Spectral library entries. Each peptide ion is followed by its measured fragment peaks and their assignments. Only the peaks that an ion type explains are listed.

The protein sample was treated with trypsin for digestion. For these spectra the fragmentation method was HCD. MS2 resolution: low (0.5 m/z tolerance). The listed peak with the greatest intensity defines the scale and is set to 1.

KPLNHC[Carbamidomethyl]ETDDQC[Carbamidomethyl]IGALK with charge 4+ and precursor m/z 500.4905
147.08 0.544 [y1]
226.04 0.157 [b2]
242.14 0.482 [y2-H2O]
260.21 0.421 [y2]
321.20 0.108 [b3-H2O]
331.12 0.268 [y3]
388.18 1.000 [y4]
440.15 0.209 [b7++]
490.73 0.097 [b8++]
548.19 0.381 [b9++]
590.21 0.198 [b5]
605.66 0.320 [b10++]
661.32 0.375 [y6]
669.75 0.138 [b11++]
750.26 0.112 [b6]
1192.47 0.111 [b10-H2O]
1210.52 0.159 [b10]
1211.41 0.113 [b10 13C]
Probability: 99%